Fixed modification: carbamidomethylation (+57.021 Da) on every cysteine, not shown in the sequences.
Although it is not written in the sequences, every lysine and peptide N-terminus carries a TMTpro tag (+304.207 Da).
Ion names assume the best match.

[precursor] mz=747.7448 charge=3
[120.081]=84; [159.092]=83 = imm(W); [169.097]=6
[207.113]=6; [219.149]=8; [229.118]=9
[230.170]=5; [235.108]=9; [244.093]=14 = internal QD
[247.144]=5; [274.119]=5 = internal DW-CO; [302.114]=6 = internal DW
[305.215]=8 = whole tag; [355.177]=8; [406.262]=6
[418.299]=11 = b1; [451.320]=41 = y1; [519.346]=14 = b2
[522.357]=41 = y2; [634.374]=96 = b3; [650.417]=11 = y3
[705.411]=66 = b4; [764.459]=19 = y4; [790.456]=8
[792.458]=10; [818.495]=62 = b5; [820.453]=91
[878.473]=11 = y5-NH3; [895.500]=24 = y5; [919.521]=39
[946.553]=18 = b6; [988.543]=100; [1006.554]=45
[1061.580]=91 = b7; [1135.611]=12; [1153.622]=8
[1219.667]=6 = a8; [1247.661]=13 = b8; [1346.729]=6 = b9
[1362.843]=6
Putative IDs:
1) ITDAIQDWVMNQAK (prob. 99%)
PTMs: only the fixed ones; Chemical formula: C87[13C]14H163N21[15N]4O29S; Theoretical neutral mass: 2240.2120 Da; Precursor mass error: +0.2 ppm; Intensity explained: 58%; Protein: CTP synthase 2 (Ctps2, Q5U2N0); Protein positions: 117-130; Taxon: Rattus norvegicus; Observed mass: 2240.213 Da; Termini: one end was not made by the enzyme; Order not shown by the fragments: none

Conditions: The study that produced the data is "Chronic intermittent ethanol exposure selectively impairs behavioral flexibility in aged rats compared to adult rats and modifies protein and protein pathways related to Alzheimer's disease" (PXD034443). This one is from Rattus norvegicus. Sample details: material: hippocampus; time: aged (70 weeks old at start); tmt mix: ethanol gavage and water gavage rats; fraction: 13. Digestion was done with trypsin. Instrument used: Q Exactive HF.